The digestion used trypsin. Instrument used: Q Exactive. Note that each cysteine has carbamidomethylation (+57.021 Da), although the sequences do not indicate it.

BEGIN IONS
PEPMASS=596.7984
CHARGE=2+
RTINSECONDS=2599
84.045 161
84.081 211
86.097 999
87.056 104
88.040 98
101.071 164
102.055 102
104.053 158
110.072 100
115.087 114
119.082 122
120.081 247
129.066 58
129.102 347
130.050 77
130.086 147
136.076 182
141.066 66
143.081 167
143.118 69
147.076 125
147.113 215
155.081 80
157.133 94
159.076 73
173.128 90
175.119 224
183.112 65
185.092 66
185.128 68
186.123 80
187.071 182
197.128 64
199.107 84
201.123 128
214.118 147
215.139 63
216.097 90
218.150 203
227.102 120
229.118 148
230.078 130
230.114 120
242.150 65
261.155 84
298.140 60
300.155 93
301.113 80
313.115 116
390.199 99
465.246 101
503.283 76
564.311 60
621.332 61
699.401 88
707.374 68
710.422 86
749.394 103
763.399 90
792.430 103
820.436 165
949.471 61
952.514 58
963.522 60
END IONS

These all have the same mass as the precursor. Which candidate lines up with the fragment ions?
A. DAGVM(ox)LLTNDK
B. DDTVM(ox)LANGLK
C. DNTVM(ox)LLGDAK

Which one? C, DNTVM(ox)LLGDAK. Match counts for b and y ions: 2 for A, 1 for B and 7 for C.

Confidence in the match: confident
Interpreted peaks:
m/z 84.081: K-NH3 immonium
m/z 86.097: L/I immonium
m/z 87.056: N immonium
m/z 88.040: a(1)
m/z 104.053: M immonium
m/z 129.102: y(1)-H2O
m/z 130.086: y(1)-NH3
m/z 147.113: y(1)
m/z 201.123: y(2)-NH3
m/z 218.150: y(2)
m/z 230.078: b(2)
m/z 313.115: b(3)-H2O
m/z 390.199: y(4)
m/z 503.283: y(5)
m/z 699.401: y(7)-CH4SO
m/z 763.399: y(7)
m/z 963.522: y(9)